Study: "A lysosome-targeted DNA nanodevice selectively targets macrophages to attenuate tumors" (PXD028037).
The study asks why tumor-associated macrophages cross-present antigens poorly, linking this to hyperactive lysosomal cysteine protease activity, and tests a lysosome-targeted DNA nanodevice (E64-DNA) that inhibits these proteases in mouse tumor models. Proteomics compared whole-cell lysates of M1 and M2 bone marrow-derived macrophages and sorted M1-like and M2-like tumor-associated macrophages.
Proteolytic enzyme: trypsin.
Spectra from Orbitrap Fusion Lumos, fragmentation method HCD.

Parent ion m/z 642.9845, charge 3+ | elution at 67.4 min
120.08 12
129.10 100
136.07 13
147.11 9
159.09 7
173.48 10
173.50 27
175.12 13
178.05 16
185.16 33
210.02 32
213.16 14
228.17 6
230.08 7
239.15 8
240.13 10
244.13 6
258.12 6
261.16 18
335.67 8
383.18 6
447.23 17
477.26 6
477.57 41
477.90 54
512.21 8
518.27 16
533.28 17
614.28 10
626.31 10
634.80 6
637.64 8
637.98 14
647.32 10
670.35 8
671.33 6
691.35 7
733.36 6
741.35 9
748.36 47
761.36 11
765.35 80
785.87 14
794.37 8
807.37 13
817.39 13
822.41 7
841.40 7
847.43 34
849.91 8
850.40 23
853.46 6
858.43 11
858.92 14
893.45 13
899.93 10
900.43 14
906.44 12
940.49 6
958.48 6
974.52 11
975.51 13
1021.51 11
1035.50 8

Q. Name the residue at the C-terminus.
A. Arginine, symbol R.

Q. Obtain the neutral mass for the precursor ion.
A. A neutral mass of 1925.932 Da follows from (m/z − 1.00728) × 3.

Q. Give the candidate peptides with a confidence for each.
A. KVEGFDMVQKPSNYER
How sure: firm

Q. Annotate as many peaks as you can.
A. immonium F = 120.08; immonium Y = 136.07; y1 = 175.12; b2 = 228.17; y6(2+) = 383.18; y7(2+) = 447.23; y10(2+) = 626.31; y12-H2O(2+) = 748.36; y6 = 765.35; y13(2+) = 785.87; b7 = 807.37; y14-H2O(2+) = 841.40; y14(2+) = 850.40; y7 = 893.45; y15(2+) = 899.93; y15(2+) isotope = 900.43; b8 = 906.44; y8 = 1021.51

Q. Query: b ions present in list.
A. b2, b7 and b8.

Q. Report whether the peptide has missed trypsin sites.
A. 1 altogether: after K1.

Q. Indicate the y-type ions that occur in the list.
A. y1, y6, y7, y8, y10, y13, y14 and y15.